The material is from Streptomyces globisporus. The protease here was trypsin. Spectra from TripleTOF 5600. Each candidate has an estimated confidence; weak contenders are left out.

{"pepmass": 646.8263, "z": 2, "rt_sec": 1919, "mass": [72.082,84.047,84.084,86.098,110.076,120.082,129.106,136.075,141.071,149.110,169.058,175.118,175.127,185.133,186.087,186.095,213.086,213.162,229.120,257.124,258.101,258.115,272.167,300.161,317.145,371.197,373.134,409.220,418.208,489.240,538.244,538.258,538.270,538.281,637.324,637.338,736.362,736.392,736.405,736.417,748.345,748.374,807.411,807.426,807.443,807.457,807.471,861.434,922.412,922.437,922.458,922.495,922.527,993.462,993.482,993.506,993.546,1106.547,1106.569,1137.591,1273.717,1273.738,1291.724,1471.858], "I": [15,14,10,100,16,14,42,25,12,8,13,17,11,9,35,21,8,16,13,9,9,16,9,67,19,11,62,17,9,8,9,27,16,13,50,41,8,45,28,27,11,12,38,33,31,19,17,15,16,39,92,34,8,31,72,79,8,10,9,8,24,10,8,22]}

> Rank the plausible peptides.
#1 GELADAVVEFSR, 99%

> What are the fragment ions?
ion	m/z
imm(L/I)	86.098
y8	922.458
y9	993.506
b3	300.161
y5	637.324
y7	807.443
y6	736.405
y4	538.258
y3	409.220
y1	175.118
imm(V)	72.082
imm(F)	120.082
b2-H2O	169.058
b4	371.197
y10	1106.569